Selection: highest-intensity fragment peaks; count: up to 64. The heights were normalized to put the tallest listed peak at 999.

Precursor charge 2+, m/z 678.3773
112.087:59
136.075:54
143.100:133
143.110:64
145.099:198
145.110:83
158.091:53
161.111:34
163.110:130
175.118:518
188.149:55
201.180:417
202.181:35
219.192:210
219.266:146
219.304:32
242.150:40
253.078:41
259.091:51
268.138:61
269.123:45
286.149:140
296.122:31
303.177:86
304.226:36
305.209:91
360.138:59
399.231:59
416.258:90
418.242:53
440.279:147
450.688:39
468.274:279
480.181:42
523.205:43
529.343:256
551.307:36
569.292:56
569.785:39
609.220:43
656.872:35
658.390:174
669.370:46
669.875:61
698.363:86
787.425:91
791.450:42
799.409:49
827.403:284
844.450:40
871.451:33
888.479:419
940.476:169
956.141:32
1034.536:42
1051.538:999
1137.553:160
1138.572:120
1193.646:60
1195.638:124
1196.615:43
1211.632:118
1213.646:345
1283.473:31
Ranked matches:
1. (itraq8)-YTEEIIQR [very high]
PTMs: an iTRAQ 8-plex tag on the N-terminus; Calculated mass: 1354.7399 Da; Mass error: +0.1 ppm; Cleavages seen: 7 of 7; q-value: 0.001
Labelled peaks: y1 at 175.118, y2 at 303.177, y3 at 416.258, y4 at 529.343, y5 at 658.390, y6 at 787.425, y7 at 888.479, b1 at 468.274, b3 at 698.363, b4 at 827.403, b5 at 940.476, y1-NH3 at 158.091, y2-NH3 at 286.149, y3-NH3 at 399.231, y7-NH3 at 871.451, b2-H2O at 551.307, a1 at 440.279, a4 at 799.409, prec-H2O^2 at 669.370, int IQ at 242.150, int EE at 259.091, int TEE at 360.138, Imm-R-NH3 at 112.087, Imm-Y at 136.075, intact tag at 305.209, prec-H2O^2 iso1 at 669.875

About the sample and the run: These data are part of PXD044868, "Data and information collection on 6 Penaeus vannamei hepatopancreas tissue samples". The sample material stems from Penaeus vannamei. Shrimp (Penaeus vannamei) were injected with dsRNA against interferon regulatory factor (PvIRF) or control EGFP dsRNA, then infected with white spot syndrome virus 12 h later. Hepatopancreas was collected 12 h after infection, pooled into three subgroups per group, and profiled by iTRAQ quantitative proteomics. Sample details: material: hepatopancreas; treatment: white spot syndrome virus infection; time: 12 h post infection. Protease for the digest: trypsin. Analysis was carried out on Q Exactive HF.